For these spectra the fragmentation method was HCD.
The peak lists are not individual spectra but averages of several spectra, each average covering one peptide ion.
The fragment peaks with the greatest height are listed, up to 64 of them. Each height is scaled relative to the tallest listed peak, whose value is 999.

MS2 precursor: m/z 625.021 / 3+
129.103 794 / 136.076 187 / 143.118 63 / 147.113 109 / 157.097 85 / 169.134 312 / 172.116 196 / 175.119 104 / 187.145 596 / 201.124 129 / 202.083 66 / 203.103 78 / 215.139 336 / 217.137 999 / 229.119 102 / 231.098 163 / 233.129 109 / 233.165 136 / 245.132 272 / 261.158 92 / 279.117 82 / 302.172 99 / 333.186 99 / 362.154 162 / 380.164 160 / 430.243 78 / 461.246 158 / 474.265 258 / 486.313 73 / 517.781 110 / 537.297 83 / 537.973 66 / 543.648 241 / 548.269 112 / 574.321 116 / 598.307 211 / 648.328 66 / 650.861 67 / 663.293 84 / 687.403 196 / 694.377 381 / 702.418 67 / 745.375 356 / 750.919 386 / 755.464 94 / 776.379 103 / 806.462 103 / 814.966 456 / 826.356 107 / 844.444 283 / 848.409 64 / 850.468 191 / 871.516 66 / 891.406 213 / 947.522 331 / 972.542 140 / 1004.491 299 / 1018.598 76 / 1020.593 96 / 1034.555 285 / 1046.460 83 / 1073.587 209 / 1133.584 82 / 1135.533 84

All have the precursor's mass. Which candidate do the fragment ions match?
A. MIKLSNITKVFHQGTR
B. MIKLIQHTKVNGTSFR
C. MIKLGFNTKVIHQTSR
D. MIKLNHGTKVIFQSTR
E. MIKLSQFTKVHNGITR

Choice A (MIKLSNITKVFHQGTR).

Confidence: 0.99
Fragment ions:
y1	175.119
a2	217.137
b2	245.132
y3	333.186
y4	461.246
b4	486.313
y9++	537.297
y14+++	543.648
y5	598.307
y11++	650.861
y12++	694.377
y6	745.375
y13++	750.919
y14++	814.966
y7	844.444
y15++	871.516
y8	972.542
y9	1073.587